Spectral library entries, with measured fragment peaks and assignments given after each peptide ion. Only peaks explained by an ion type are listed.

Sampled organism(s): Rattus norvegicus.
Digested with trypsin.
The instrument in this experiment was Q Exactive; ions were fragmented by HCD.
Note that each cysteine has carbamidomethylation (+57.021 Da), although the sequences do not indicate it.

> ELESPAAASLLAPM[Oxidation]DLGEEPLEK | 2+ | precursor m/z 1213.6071
147.112 8 y1
169.097 9 int. PA
215.140 11 a2
225.123 8 b2-H2O
240.134 18 int. PAA
243.135 11 b2
311.170 11 int. PAAA
398.205 12 int. PAAAS
441.198 8 b4-H2O
486.292 37 y4
609.287 9 b6-H2O
615.323 10 y5
698.336 12 b7
769.370 10 b8
801.394 15 y7
838.390 12 b9-H2O
856.424 8 y16-NH3 2+
914.472 10 y8
969.495 11 b10
1153.610 10 b12
1273.598 100 y11
1280.639 23 y12-CH4SO
1344.634 54 y12
1393.709 15 y13-CH4SO
1457.702 33 y13
1570.791 12 y14
1657.823 21 y15
1728.860 22 y16
Posterior probability: 0.99